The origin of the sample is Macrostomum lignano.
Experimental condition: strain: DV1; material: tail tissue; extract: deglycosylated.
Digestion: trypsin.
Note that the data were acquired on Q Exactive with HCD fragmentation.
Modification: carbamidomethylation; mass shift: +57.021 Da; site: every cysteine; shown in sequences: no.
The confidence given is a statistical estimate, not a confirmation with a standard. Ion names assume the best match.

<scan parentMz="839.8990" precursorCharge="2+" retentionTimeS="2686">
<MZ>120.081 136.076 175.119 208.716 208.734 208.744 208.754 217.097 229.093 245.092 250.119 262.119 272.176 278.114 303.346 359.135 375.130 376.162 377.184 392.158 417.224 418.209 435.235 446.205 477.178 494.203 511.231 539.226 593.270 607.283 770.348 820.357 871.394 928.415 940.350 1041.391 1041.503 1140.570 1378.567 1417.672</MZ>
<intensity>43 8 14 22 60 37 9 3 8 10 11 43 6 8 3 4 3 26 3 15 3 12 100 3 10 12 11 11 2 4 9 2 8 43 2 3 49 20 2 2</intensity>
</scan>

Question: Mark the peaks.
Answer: 175.119 (y1) | 435.235 (y3) | 607.283 (y5) | 770.348 (y6) | 871.394 (y7) | 928.415 (y8) | 1041.503 (y9) | 1140.570 (y10) | 1417.672 (y12) | 262.119 (b2) | 376.162 (b3) | 539.226 (b4) | 417.224 (y3-H2O) | 418.209 (y3-NH3) | 245.092 (b2-NH3) | 359.135 (b3-NH3) | 511.231 (a4) | 229.093 (internal NN) | 250.119 (internal NY-CO) | 278.114 (internal NY) | 377.184 (internal NYV) | 392.158 (internal NNY) | 120.081 (F immonium) | 136.076 (Y immonium)

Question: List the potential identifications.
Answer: FNNYVLGTYGDPYR
Probability correct: 99%

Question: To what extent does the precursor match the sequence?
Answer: With a calculated m/z of 839.8966, the error comes to +2.8 ppm.

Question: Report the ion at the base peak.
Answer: m/z 435.235 is labelled y3, which refers to the last 3 residues (PYR), charge 1+.

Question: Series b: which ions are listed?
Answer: b2, b3 and b4.